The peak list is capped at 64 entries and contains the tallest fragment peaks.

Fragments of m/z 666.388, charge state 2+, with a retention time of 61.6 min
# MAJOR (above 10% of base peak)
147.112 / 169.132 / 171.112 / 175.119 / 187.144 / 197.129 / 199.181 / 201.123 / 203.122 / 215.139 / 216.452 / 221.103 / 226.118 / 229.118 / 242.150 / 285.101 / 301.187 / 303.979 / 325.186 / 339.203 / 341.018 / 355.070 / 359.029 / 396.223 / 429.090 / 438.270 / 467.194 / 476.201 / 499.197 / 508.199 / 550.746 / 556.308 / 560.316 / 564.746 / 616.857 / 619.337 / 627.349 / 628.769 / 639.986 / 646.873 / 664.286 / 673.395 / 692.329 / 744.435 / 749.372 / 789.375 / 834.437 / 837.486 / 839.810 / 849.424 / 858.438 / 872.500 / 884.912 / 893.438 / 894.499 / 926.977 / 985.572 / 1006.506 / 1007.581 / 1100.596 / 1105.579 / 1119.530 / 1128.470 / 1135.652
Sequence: VPQLGPLAPSAPGK (0.99)
Modified residues: none; Monoisotopic mass: 1330.7609 Da; Backbone bonds with an ion: 9 of 13; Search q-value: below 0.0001; From protein: MAP kinase-activating death domain protein (MADD, A0AAA9S059); Position in protein: 1087-1100; Neutral mass: 1330.761 Da
Peak annotations: 147.112 (y1), 301.187 (y3), 556.308 (y6), 627.349 (y7), 837.486 (y9), 894.499 (y10), 1007.581 (y11), 1135.652 (y12), 616.857 (y13++), 197.129 (b2), 325.186 (b3), 438.270 (b4), 169.132 (a2), 226.118 (APG internal), 339.203 (PQL internal), 396.223 (PQLG internal)
Further peaks fit a co-eluting peptide: M(+15.99)HTTFEHDIQALGTQVR (3+, m/z 667.33): 175.119 (y1), 285.101 (b2), 560.316 (y5), 673.395 (y6), 744.435 (y7), 872.500 (y8), 985.572 (y9), 1128.470 (b9)

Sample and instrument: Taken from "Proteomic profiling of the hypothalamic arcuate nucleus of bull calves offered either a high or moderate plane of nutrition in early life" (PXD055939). The biological source of the sample is Bos taurus. Recorded for this sample: material: hypothalamic arcuate nucleus. Protease for the digest: trypsin. The peptide ions were fragmented by HCD; the mass spectrometer was Q Exactive HF.